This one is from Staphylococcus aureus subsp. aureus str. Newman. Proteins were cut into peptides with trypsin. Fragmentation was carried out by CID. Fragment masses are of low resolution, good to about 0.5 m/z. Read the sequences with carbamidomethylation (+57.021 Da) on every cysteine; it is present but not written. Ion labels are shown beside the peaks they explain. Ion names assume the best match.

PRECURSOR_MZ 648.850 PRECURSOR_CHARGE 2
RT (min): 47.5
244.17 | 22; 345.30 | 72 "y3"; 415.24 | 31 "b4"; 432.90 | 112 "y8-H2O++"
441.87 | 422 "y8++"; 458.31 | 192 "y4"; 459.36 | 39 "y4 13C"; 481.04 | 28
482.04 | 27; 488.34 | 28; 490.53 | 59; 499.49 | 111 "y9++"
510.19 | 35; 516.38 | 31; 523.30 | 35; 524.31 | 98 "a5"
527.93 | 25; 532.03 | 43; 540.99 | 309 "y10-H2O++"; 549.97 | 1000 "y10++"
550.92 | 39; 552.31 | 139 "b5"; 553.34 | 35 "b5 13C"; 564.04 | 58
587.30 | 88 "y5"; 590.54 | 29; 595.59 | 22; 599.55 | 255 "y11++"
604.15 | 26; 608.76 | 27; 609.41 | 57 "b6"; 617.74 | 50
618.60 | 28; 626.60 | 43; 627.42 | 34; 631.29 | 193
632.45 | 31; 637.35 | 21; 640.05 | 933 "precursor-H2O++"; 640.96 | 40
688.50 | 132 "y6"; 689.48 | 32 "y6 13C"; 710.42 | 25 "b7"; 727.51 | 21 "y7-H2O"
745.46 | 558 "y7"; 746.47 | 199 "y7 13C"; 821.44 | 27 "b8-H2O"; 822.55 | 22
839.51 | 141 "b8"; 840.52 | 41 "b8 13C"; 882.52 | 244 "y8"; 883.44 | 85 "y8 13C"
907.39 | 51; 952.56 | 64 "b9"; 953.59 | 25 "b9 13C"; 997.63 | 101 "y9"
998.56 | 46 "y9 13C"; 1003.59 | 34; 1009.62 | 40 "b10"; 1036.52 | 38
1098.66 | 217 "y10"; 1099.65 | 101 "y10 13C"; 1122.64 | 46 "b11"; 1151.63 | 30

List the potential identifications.
VVTDHGTEIGIR
Match probability: 99%